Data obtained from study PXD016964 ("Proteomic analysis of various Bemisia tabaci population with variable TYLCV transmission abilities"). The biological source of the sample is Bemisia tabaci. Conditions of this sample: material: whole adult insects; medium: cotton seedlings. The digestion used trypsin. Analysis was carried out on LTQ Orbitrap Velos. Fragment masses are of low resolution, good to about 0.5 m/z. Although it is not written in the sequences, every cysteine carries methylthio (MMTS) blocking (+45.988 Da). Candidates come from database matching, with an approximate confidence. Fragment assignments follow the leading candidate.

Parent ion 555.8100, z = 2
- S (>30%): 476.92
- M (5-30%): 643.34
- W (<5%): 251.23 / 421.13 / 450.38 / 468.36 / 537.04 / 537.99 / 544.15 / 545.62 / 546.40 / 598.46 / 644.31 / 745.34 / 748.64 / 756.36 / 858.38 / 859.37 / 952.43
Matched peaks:
546.40	y5
643.34	y6 +P
756.36	y7 +L
476.92	y9++ +PV
468.36	b5
644.31	y6 isotope
Top candidate: SAPVLPNAVDK (90%)
Theoretical neutral mass: 1109.6081 Da; Intensity explained: 82%; Cleavages seen: 4 of 10; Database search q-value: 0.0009; Source protein: WH2 domain-containing protein (BEMITA_LOCUS10369, A0A9P0CCU1); Protein's organism: Bemisia tabaci; Order taken from the database: S1-A2, P3-V4, N7-K11